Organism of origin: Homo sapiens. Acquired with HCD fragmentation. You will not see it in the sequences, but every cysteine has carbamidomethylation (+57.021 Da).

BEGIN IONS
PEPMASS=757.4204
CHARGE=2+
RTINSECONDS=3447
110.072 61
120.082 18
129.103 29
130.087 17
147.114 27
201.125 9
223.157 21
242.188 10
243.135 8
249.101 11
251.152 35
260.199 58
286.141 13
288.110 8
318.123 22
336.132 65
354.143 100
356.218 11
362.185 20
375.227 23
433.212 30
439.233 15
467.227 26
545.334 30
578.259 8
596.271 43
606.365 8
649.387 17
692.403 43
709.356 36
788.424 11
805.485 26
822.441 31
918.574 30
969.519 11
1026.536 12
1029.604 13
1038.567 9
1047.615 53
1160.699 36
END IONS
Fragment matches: 147.114 (y1+), 260.199 (y2+), 375.227 (y3+), 545.334 (y5+), 692.403 (y6+), 805.485 (y7+), 918.574 (y8+), 1047.615 (y9+), 1160.699 (y10+), 649.387 (y11++), 354.143 (b3+), 467.227 (b4+), 596.271 (b5+), 709.356 (b6+), 822.441 (b7+), 969.519 (b8+), 1026.536 (b9+), 129.103 (y1-H2O+), 130.087 (y1-NH3+), 242.188 (y2-H2O+), 1029.604 (y9-H2O+), 336.132 (b3-H2O+), 578.259 (b5-H2O+), 439.233 (a4+), 223.157 (int(HL-CO)), 243.135 (int(LE)), 251.152 (int(HL)), 286.141 (int(GLD)), 356.218 (int(LEL)), 433.212 (int(FGLD)), 110.072 (Imm-H), 120.082 (Imm-F)
Proposed peptides: {"SEHLELIFGLDLK": "almost certain, 99%"}
Elemental formula: C70H112N16O21
Calculated monoisotopic mass: 1512.8188 Da
Mass error: +4.9 ppm
Share of listed intensity explained: 91%
Protein: Melanoma-associated antigen B10 (MAGEB10, Q96LZ2)
Location: 157-169
Taxon: Homo sapiens
Stretches of unproven order: S1-E2